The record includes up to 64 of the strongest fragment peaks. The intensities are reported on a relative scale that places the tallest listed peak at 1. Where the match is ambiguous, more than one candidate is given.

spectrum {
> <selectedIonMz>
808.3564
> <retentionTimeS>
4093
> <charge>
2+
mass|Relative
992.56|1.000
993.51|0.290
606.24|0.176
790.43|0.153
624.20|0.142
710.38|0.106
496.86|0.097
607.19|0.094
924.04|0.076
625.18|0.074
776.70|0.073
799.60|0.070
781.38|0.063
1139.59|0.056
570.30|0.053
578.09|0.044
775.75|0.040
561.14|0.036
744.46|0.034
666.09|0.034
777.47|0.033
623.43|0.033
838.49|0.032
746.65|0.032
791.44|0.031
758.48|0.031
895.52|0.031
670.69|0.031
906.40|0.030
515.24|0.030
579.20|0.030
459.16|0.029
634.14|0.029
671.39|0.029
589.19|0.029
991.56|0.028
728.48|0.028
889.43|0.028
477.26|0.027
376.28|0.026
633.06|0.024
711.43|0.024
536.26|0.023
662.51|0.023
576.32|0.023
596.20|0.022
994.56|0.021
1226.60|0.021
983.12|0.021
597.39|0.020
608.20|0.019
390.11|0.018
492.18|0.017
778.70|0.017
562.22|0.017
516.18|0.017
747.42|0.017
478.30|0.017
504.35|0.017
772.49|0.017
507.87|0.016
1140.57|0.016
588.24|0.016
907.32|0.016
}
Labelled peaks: 376.28 [y1]; 390.11 [b3]; 459.16 [b4-H2O]; 477.26 [b4]; 496.86 [y8(2+)]; 536.26 [y2]; 570.30 [y9(2+)]; 596.20 [a5]; 606.24 [b5-H2O]; 623.43 [y3]; 624.20 [b5]; 625.18 [b5+i]; 710.38 [y4]; 711.43 [y4+i]; 781.38 [y5]; 838.49 [y6]; 889.43 [b9-NH3]; 895.52 [y7]; 906.40 [b9]; 907.32 [b9+i]; 992.56 [y8]; 993.51 [y8+i]; 1139.59 [y9]; 1140.57 [y9+i]; 1226.60 [y10]
Interpretation: DC[+57.0215]NSFPGGASSC[+57.0215]K[+229.1629]
Assignment confidence: 0.99
Modified residues: carbamidomethylation on C2, carbamidomethylation on C12 and a TMT 6/10/11-plex tag on K13; Chemical formula: C62[13C]4H103N18[15N]O24S2; Precursor mass error: +0.8 ppm; Share of listed intensity explained: 65%; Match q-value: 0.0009; Order taken from the database: D1-N3

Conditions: Origin (species): Homo sapiens. Proximity-labeling proteomics compared the interaction partners of the closely related G protein subunits Gαi1 and Gαi2 to explain why Gαi1 engages targets such as PDZ-RhoGEF more strongly. Labeled proteins were digested on bead, multiplexed with TMT 11-plex and fractionated, so each run mixes all conditions. On-bead tryptic digestion of proximity-labeled proteins, TMT 11-plex labeling, high-pH reversed-phase fractionation into eight fractions; nanoLC C18 50 cm, Orbitrap Fusion with multinotch SPS-MS3 quantitation. Proteolysis was carried out with trypsin. MS2 spectra: CID, acquired on Orbitrap Fusion. Fragment masses are of low resolution, good to about 0.5 m/z.